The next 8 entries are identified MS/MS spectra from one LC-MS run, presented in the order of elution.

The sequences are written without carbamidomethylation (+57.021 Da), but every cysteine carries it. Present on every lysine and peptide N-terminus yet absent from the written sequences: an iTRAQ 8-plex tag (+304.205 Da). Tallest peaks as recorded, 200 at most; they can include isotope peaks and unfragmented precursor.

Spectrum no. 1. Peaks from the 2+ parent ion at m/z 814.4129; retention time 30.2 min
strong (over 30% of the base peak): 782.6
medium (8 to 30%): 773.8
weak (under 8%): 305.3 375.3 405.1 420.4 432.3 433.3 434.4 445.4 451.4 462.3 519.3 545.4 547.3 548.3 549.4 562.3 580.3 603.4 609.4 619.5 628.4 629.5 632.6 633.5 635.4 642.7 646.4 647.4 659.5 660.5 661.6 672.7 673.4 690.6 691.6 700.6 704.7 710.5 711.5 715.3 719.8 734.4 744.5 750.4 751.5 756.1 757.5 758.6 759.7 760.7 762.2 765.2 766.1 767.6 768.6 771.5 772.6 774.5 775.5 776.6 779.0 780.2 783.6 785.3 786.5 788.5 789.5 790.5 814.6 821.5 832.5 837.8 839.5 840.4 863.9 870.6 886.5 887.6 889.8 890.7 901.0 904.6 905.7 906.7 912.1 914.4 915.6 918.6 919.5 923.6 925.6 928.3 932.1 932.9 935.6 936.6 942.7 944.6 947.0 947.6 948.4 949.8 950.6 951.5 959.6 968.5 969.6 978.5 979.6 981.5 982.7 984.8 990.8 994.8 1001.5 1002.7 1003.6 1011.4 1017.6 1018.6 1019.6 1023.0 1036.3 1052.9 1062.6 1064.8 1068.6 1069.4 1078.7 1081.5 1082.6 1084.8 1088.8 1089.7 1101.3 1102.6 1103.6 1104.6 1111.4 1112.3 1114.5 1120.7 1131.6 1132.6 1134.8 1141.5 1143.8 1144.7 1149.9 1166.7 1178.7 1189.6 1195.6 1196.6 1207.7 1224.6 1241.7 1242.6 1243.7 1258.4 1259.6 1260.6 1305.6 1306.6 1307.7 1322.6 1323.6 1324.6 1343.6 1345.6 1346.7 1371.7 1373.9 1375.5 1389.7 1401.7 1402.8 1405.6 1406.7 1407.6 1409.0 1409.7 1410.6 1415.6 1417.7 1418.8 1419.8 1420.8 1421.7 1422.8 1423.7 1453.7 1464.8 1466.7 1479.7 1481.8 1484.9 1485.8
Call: QNLEETM(+15.99)SSLR [probable, 90%]
Backbone bonds with an ion: 5 of 10
Ion assignments: 433.3 b(1)+; 1323.6 b(9)-NH3+; 918.6 b(5)+; 1195.6 y(10)+; 789.5 b(4)+; 710.5 y(6)+; 547.3 b(2)+; 1324.6 b(9)-NH3+ M+1; 660.5 b(3)+; 968.5 y(8)+; 519.3 a(2)+; 919.5 b(5)+ M+1; 1196.6 y(10)+ M+1; 711.5 y(6)+ M+1; 790.5 b(4)+ M+1; 434.4 b(1)+ M+1; 969.6 y(8)+ M+1; 661.6 b(3)+ M+1

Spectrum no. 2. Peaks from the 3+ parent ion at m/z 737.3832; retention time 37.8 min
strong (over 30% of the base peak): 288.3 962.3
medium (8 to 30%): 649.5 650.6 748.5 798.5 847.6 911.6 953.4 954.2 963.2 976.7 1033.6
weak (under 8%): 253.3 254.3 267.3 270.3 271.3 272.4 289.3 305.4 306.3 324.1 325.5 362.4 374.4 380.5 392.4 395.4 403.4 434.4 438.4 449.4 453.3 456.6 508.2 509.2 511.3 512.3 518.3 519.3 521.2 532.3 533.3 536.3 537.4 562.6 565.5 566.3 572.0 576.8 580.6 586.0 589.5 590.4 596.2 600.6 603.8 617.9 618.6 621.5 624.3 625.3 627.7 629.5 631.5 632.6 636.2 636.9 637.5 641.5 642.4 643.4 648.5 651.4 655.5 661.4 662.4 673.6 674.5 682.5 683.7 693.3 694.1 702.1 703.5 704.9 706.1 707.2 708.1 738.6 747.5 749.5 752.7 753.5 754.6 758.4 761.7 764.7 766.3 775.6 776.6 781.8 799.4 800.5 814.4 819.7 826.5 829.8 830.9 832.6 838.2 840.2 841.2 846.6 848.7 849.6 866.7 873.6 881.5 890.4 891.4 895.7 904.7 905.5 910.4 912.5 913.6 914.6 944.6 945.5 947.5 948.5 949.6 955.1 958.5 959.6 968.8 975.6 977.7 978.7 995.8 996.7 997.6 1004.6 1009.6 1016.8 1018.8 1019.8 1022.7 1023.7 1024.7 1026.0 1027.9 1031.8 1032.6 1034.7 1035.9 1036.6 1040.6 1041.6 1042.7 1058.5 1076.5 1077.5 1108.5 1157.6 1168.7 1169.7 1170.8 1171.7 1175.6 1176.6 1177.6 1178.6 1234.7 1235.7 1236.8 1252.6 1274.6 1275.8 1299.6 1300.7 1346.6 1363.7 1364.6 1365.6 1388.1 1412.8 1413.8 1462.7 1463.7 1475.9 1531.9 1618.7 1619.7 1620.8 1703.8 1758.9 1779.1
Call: SGSIVVEGHELHEEDIR [confident, 99%]
Backbone bonds with an ion: 13 of 16
Ion assignments: 962.3 b(15)++; 288.3 y(2)+; 798.5 y(6)+; 911.6 y(7)+; 650.6 b(10)++; 953.4 b(15)-H2O++; 649.5 b(4)+; 748.5 b(5)+; 976.7 b(7)+; 1033.6 b(8)+; 847.6 b(6)+; 1040.6 y(8)+; 840.2 b(13)++; 912.5 y(7)+ M+1; 707.2 b(11)++; 799.4 y(6)+ M+1; 661.4 y(5)+; 586.0 b(9)++; 977.7 b(7)+ M+1; 536.3 b(3)+; 775.6 b(12)++; 1034.7 b(8)+ M+1; 904.7 b(14)++; 1234.7 y(10)+; 532.3 y(4)+; 631.5 b(4)-H2O+; 1041.6 y(8)+ M+1; 589.5 y(9)++; 749.5 b(5)+ M+1; 662.4 y(5)+ M+1; 848.7 b(6)+ M+1; 1412.8 b(11)+; 621.5 a(4)+; 1235.7 y(10)+ M+1; 632.6 b(4)-H2O+ M+1; 537.4 b(3)+ M+1; 533.3 y(4)+ M+1

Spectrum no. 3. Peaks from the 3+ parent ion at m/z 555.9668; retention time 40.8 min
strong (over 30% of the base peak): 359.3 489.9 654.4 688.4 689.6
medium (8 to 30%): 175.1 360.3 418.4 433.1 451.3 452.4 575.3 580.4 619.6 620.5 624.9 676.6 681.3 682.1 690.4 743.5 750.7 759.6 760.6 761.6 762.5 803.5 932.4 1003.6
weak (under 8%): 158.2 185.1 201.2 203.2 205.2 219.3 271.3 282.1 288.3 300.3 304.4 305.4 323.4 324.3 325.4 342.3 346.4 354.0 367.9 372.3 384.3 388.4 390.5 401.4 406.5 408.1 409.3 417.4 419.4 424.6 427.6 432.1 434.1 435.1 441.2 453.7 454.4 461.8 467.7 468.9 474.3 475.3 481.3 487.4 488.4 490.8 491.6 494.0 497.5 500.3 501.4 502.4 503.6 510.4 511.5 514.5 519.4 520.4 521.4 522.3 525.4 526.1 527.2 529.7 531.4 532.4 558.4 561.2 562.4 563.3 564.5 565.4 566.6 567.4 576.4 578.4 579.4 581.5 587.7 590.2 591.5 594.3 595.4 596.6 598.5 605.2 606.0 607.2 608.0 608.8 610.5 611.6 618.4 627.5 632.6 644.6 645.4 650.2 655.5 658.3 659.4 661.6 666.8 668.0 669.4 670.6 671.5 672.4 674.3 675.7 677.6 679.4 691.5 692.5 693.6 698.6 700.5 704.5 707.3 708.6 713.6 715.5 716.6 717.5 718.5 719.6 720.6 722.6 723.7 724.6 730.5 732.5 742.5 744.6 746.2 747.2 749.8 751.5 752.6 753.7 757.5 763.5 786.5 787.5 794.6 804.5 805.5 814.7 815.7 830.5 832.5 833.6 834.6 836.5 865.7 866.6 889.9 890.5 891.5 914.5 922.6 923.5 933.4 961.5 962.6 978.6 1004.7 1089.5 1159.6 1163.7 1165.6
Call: ICREDLTDAIR [confident, 99%]
Backbone bonds with an ion: 9 of 10
Ion assignments: 654.4 b(8)++; 489.9 b(5)++; 359.3 y(3)+; 688.4 y(6)+; 418.4 b(1)+; 575.3 y(5)+; 175.1 y(1)+; 624.9 y(10)++; 803.5 y(7)+; 932.4 y(8)+; 360.3 y(3)+ M+1; 474.3 y(4)+; 804.5 y(7)+ M+1; 578.4 b(2)+; 576.4 y(5)+ M+1; 933.4 y(8)+ M+1; 419.4 b(1)+ M+1; 475.3 y(4)+ M+1; 978.6 b(5)+

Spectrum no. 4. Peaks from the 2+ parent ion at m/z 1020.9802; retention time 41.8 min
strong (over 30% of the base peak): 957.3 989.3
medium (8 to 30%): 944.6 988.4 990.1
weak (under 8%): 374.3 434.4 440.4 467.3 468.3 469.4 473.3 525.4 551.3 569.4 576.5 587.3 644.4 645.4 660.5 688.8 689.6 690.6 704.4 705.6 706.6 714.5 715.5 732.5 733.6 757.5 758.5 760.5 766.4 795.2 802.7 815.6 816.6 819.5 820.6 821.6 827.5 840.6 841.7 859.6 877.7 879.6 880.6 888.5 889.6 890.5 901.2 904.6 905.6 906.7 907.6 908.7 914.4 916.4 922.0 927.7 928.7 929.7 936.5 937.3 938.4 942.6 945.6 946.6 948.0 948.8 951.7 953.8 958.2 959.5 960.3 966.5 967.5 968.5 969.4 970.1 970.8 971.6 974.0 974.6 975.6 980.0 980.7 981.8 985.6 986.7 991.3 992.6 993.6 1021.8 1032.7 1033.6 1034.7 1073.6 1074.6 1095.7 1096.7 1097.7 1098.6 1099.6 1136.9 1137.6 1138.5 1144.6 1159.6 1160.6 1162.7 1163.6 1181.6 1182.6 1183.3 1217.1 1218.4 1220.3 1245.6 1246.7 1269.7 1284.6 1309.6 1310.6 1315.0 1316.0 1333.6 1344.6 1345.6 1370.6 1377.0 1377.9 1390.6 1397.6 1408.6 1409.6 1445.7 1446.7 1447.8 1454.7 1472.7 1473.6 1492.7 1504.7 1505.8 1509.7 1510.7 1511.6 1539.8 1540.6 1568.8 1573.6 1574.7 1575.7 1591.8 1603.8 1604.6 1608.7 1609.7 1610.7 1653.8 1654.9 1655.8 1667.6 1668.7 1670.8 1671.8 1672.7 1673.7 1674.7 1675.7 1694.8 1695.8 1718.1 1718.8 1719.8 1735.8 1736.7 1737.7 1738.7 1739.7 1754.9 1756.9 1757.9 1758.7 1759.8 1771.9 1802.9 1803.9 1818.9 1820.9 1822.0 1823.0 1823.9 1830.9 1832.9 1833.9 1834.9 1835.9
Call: YTYM(+15.99)EEM(+15.99)LGNVAGAR [probable, 90%]
Backbone bonds with an ion: 4 of 14
Ion assignments: 980.7 a(5)+; 468.3 b(1)+; 644.4 y(7)+; 1573.6 y(14)+; 1574.7 y(14)+ M+1; 757.5 y(8)+; 732.5 b(3)+; 469.4 b(1)+ M+1; 645.4 y(7)+ M+1; 758.5 y(8)+ M+1; 733.6 b(3)+ M+1

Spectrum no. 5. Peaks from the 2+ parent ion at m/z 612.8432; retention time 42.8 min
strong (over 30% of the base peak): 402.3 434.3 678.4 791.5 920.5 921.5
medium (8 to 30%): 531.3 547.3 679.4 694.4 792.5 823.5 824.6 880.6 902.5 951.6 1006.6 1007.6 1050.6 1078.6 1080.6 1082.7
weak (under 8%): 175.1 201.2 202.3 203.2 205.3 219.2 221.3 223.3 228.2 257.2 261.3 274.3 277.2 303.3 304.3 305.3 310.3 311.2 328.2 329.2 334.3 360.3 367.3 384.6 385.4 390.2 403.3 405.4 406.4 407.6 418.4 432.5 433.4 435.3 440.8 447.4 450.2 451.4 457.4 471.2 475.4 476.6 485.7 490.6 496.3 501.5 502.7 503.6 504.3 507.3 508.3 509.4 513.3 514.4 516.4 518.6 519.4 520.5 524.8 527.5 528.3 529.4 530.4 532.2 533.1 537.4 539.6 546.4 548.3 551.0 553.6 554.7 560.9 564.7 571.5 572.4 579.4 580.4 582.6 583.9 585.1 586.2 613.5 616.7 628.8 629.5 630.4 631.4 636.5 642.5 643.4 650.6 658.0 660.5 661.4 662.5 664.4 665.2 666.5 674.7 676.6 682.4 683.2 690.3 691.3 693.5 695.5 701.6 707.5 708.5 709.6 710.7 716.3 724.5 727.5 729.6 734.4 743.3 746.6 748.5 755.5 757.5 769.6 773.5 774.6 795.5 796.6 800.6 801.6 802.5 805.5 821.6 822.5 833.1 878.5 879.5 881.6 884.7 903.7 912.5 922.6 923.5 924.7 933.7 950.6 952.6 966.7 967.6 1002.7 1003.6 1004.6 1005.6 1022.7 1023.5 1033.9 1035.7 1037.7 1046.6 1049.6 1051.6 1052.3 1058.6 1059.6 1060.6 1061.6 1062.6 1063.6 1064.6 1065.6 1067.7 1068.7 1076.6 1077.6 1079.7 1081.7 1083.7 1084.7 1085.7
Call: ELFEGAVR [confident, 99%]
Backbone bonds with an ion: 7 of 7
Ion assignments: 791.5 y(7)+; 434.3 b(1)+; 402.3 y(4)+; 678.4 y(6)+; 823.5 b(4)+; 792.5 y(7)+ M+1; 951.6 b(6)+; 547.3 b(2)+; 531.3 y(5)+; 694.4 b(3)+; 679.4 y(6)+ M+1; 1050.6 b(7)+; 880.6 b(5)+; 824.6 b(4)+ M+1; 952.6 b(6)+ M+1; 519.4 a(2)+; 175.1 y(1)+; 403.3 y(4)+ M+1; 666.5 a(3)+; 1051.6 b(7)+ M+1; 435.3 b(1)+ M+1; 532.2 y(5)+ M+1; 548.3 b(2)+ M+1; 795.5 a(4)+; 695.5 b(3)+ M+1; 881.6 b(5)+ M+1; 661.4 y(6)-NH3+; 923.5 a(6)+; 513.3 y(5)-H2O+; 662.5 y(6)-NH3+ M+1

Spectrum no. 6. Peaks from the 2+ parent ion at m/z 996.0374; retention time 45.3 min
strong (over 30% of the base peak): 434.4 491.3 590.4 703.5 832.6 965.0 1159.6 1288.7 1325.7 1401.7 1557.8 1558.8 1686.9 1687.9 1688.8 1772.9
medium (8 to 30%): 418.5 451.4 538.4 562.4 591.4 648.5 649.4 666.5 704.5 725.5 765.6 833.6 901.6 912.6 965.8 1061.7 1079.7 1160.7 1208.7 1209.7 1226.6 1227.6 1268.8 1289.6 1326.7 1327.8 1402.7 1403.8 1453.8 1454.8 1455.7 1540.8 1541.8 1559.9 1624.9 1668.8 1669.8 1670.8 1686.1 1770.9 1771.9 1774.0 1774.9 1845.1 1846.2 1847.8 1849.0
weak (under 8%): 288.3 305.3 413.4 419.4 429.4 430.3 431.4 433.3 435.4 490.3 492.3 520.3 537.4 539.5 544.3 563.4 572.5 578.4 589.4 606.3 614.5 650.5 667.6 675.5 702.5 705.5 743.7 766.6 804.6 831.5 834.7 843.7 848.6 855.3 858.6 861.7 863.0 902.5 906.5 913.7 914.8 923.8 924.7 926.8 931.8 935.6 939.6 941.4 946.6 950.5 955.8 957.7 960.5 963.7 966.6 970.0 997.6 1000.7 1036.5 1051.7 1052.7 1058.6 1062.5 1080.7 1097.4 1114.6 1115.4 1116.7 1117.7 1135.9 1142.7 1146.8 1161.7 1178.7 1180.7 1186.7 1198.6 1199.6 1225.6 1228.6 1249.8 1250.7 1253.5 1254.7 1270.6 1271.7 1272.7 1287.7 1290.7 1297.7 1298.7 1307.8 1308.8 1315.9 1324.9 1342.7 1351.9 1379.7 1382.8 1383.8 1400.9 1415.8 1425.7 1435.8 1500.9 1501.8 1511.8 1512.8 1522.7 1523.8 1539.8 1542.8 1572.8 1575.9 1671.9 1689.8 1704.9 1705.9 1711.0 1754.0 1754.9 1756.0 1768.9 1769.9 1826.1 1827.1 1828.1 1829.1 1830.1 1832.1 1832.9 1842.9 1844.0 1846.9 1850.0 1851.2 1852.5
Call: EGVIECSFVQSK [confident, 99%]
Backbone bonds with an ion: 10 of 11
Ion assignments: 590.4 b(3)+; 703.5 b(4)+; 1159.6 y(7)+; 832.6 b(5)+; 1325.7 b(9)+; 1557.8 y(11)+; 1288.7 y(8)+; 434.4 b(1)+; 491.3 b(2)+; 1401.7 y(9)+; 1558.8 y(11)+ M+1; 538.4 y(2)+; 562.4 a(3)+; 1453.8 b(10)+; 1326.7 b(9)+ M+1; 1402.7 y(9)+ M+1; 1160.7 y(7)+ M+1; 1226.6 b(8)+; 649.4 y(3)-NH3+; 765.6 y(4)+; 1208.7 b(8)-H2O+; 1289.6 y(8)+ M+1; 1454.8 b(10)+ M+1; 833.6 b(5)+ M+1; 451.4 y(1)+; 1540.8 b(11)+; 1227.6 b(8)+ M+1; 912.6 y(5)+; 1541.8 b(11)+ M+1; 704.5 b(4)+ M+1; 591.4 b(3)+ M+1; 666.5 y(3)+; 1079.7 b(7)+; 648.5 y(3)-H2O+; 1209.7 b(8)-H2O+ M+1; 1271.7 y(8)-NH3+; 1270.6 y(8)-H2O+; 766.6 y(4)+ M+1; 1539.8 y(11)-H2O+; 675.5 a(4)+; 492.3 b(2)+ M+1; 667.6 y(3)+ M+1; 1500.9 y(10)+; 650.5 y(3)-NH3+ M+1; 913.7 y(5)+ M+1; 1272.7 y(8)-NH3+ M+1; 539.5 y(2)+ M+1; 1383.8 y(9)-H2O+; 520.3 y(2)-H2O+; 435.4 b(1)+ M+1; 1307.8 b(9)-H2O+; 433.3 y(1)-H2O+; 1080.7 b(7)+ M+1; 1435.8 b(10)-H2O+

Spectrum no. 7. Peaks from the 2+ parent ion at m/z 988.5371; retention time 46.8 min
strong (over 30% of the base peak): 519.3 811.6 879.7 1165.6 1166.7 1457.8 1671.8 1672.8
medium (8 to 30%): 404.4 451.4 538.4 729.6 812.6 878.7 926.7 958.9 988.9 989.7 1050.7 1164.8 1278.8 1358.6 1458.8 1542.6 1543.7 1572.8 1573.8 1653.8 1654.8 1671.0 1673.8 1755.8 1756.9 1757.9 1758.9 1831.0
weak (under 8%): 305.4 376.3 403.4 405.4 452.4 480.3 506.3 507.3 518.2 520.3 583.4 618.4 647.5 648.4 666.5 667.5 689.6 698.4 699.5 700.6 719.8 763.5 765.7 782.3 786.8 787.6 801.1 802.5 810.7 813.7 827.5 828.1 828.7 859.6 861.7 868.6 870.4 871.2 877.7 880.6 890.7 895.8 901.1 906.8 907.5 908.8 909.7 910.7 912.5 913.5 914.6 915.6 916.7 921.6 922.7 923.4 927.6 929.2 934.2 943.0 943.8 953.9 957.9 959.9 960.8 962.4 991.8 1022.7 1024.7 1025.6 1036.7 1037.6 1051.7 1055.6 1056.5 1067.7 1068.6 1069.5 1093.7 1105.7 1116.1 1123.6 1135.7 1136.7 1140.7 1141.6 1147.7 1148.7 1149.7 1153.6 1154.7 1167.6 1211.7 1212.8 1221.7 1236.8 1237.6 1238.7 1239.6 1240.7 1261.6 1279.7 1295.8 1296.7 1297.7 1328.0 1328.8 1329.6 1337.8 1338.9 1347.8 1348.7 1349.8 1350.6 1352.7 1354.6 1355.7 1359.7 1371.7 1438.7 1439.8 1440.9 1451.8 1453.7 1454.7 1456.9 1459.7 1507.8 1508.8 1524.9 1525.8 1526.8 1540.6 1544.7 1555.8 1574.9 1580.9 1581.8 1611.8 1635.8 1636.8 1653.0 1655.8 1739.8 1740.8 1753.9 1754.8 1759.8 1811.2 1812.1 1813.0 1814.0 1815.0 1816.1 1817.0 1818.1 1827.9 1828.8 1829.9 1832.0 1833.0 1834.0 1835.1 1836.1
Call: VDVFREDLCSK [confident, 99%]
Backbone bonds with an ion: 10 of 10
Ion assignments: 1165.6 b(7)+; 811.6 y(4)+; 519.3 b(2)+; 1166.7 b(7)+ M+1; 1457.8 y(9)+; 1458.8 y(9)+ M+1; 729.6 y(9)++; 1572.8 y(10)+; 812.6 y(4)+ M+1; 404.4 b(1)+; 1278.8 b(8)+; 451.4 y(1)+; 1050.7 b(6)+; 1573.8 y(10)+ M+1; 926.7 y(5)+; 1358.6 y(8)+; 538.4 y(2)+; 618.4 b(3)+; 1508.8 b(10)-NH3+; 921.6 b(5)+; 698.4 y(3)+; 1507.8 b(10)-H2O+; 1147.7 b(7)-H2O+; 376.3 a(1)+; 1051.7 b(6)+ M+1; 1279.7 b(8)+ M+1; 1525.8 b(10)+; 1055.6 y(6)+; 1526.8 b(10)+ M+1; 927.6 y(5)+ M+1; 1211.7 y(7)+; 1056.5 y(6)+ M+1; 699.5 y(3)+ M+1; 1555.8 y(10)-NH3+; 922.7 b(5)+ M+1; 1359.7 y(8)+ M+1; 1439.8 y(9)-H2O+; 452.4 y(1)+ M+1; 1438.7 b(9)+; 1440.9 y(9)-H2O+ M+1; 405.4 b(1)+ M+1

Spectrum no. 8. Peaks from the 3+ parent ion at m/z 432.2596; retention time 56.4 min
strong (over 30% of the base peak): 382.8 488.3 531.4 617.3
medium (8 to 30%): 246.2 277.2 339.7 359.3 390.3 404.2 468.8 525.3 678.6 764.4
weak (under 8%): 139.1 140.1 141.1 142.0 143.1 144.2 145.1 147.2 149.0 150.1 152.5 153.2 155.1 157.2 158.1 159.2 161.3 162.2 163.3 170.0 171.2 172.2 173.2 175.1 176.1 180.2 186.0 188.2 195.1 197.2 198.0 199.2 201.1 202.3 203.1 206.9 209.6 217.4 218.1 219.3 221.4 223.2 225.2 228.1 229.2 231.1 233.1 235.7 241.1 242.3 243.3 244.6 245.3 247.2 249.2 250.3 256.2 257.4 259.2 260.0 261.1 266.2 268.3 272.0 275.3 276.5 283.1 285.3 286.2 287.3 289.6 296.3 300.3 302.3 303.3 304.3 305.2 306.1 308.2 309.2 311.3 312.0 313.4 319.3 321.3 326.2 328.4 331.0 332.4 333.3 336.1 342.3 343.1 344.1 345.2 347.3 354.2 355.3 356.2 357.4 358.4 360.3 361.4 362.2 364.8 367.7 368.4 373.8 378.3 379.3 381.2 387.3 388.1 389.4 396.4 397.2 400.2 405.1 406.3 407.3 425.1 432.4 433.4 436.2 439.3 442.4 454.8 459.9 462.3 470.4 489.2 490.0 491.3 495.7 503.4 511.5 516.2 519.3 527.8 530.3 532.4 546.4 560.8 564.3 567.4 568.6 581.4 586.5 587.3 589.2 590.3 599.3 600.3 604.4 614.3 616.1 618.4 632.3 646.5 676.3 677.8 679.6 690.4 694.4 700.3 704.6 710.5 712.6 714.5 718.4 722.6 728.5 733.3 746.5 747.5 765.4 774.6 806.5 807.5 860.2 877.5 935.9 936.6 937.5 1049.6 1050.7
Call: LLFEELAR [confident, 99%]
Backbone bonds with an ion: 7 of 7
Ion assignments: 531.4 b(2)+; 382.8 y(6)++; 617.3 y(5)+; 488.3 y(4)+; 359.3 y(3)+; 246.2 y(2)+; 764.4 y(6)+; 678.6 b(3)+; 390.3 a(1)+; 339.7 b(3)++; 525.3 b(6)++; 404.2 b(4)++; 468.8 b(5)++; 175.1 y(1)+; 309.2 y(5)++; 439.3 y(7)++; 560.8 b(7)++; 936.6 b(5)+; 807.5 b(4)+; 373.8 y(6)-H2O++; 599.3 y(5)-H2O+; 300.3 y(5)-H2O++; 746.5 y(6)-H2O+; 877.5 y(7)+; 618.4 y(5)+ M+1; 489.2 y(4)+ M+1; 360.3 y(3)+ M+1; 765.4 y(6)+ M+1; 679.6 b(3)+ M+1; 937.5 b(5)+ M+1; 532.4 b(2)+ M+1; 600.3 y(5)-H2O+ M+1; 747.5 y(6)-H2O+ M+1

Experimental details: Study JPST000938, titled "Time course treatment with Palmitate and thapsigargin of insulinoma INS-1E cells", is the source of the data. Source organism: Rattus rattus. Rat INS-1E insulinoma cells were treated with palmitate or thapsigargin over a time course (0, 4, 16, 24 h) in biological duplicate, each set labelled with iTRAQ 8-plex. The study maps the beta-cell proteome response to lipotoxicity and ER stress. Recorded for this sample: material: INS-1E insulinoma cells; strain: INS-1E. Proteins were digested with trypsin. The instrument in this experiment was LTQ Orbitrap Velos; ions were fragmented by CID. Fragment masses are of low resolution, good to about 0.5 m/z.